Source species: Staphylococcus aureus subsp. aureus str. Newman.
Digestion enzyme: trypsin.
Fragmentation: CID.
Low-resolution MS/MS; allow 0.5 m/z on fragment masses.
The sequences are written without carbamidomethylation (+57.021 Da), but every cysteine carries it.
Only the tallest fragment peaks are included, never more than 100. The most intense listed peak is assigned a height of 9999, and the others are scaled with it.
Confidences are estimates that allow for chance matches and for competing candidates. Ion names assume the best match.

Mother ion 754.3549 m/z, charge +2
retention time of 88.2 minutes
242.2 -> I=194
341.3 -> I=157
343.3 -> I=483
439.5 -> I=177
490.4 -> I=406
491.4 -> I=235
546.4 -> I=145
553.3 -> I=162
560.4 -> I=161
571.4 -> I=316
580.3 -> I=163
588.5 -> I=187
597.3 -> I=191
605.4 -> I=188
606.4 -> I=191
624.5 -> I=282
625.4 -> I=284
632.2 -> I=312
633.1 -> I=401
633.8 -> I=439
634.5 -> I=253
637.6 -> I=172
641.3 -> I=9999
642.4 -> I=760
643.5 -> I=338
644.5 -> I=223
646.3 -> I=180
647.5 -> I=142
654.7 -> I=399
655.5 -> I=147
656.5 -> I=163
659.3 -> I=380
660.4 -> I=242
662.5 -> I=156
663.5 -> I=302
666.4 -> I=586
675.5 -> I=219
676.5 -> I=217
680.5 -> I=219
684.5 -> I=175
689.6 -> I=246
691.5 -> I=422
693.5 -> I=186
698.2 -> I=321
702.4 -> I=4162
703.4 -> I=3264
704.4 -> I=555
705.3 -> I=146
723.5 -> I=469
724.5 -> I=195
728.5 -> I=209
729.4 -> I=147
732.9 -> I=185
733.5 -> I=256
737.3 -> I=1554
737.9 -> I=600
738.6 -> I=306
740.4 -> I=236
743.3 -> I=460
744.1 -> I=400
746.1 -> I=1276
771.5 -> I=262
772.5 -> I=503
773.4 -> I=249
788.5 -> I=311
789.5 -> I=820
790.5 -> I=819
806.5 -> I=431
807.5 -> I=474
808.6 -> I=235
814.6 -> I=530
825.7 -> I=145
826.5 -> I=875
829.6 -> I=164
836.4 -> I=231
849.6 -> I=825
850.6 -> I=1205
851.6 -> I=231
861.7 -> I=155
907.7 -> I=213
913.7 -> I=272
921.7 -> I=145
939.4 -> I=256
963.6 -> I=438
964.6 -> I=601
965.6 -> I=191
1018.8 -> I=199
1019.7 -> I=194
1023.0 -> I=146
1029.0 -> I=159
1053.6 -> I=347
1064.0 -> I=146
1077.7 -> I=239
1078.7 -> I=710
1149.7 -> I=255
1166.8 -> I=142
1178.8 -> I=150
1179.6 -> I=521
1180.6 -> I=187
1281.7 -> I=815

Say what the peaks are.
343.3  y3
490.4  y4
702.4  y6
849.6  y7
963.6  y8
1077.7  y9
659.3  b6
806.5  b7
641.3  b6-H2O
788.5  b7-H2O
789.5  b7-NH3

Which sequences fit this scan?
LSETNNFPDFTGR(+10) (confidence 99%)

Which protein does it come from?
Glutamate synthase, small subunit (gltD, A0A0H3K6D0), residues 92 to 104.

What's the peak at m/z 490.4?
Assignment for m/z 490.4: y4, i.e. the last 4 residues (FTGR), charge 1+.

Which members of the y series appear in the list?
y3, y4, y6, y7, y8 and y9.

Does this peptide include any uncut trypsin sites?
Missed cleavages: none.